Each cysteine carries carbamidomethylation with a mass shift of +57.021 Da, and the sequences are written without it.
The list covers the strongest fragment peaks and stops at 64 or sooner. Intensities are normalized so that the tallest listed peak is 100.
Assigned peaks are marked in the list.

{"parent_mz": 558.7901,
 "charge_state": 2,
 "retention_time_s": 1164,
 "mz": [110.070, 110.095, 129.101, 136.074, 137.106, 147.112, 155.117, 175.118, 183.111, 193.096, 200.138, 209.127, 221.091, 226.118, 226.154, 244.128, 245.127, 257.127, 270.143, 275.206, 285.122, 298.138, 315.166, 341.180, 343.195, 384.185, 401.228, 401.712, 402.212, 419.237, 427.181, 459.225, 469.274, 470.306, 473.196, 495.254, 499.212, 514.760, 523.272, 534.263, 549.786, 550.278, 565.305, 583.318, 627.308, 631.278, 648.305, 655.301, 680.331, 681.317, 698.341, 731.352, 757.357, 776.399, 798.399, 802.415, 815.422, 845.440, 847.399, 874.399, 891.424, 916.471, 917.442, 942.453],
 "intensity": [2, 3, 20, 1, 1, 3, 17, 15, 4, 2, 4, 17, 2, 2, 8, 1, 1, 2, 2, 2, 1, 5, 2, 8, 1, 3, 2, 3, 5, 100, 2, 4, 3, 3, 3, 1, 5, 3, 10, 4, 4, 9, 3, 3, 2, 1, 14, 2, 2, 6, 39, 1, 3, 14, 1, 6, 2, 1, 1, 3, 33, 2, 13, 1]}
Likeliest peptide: unknown

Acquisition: The analysed material came from Flavobacterium johnsoniae UW101. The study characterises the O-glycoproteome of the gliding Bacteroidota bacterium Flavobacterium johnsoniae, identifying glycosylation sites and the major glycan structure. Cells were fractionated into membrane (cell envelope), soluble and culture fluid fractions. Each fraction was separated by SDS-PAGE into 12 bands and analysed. The sample: strain: UW101; material: soluble fraction; extract: SDS-PAGE gel bands, trypsin digest. Protease used: trypsin. MS instrument: Orbitrap Fusion Lumos.